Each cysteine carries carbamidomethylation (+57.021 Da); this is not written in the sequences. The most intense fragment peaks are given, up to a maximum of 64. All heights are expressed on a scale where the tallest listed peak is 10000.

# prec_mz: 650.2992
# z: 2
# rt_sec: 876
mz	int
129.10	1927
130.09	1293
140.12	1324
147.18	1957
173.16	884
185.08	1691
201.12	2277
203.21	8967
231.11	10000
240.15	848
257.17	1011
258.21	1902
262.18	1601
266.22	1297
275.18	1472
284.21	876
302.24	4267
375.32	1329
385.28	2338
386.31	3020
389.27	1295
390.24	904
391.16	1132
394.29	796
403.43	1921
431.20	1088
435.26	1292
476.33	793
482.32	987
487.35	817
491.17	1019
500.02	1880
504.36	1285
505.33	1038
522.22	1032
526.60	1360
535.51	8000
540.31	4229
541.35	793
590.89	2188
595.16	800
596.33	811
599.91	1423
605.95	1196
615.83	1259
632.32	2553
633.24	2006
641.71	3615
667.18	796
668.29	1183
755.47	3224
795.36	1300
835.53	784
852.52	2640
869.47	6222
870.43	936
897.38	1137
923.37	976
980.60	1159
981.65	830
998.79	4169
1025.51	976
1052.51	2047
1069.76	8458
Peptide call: TEAENSQHQQK
Confidence: very strong, 99%
Modifications: none | Molecular formula: C51H82N18O22 | Calculated mass: 1298.5851 Da | Cleavages seen: 10 of 10 | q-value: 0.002 | From protein: Protein 4.1 (EPB41, P11171) | Position in protein: 9-19 | Precursor neutral mass: 1298.584 Da | Termini: one end was not made by the enzyme | Stretches of unproven order: none
Fragment annotation: 147.18 (y1) | 203.21 (a2) | 231.11 (b2) | 257.17 (y2-18) | 258.21 (y2-17) | 275.18 (y2) | 284.21 (b3-18) | 302.24 (b3) | 385.28 (y3-18) | 386.31 (y3-17) | 403.43 (y3) | 431.20 (b4) | 435.26 (y7^2) | 500.02 (y8^2) | 535.51 (y9^2) | 540.31 (y4) | 541.35 (y4 13C) | 599.91 (y10^2) | 632.32 (b6) | 641.71 (precursor-18^2) | 668.29 (y5) | 755.47 (y6) | 869.47 (y7) | 870.43 (y7 13C) | 897.38 (b8) | 1025.51 (b9) | 1052.51 (y9-17) | 1069.76 (y9)

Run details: The study's record names Homo sapiens and Human coronavirus OC43. Sample conditions: strain: HEK293; material: cells. Enzyme: trypsin. The fragmentation method was HCD, and the measurements were made on Orbitrap Fusion Lumos. MS2 resolution: low (0.5 m/z tolerance).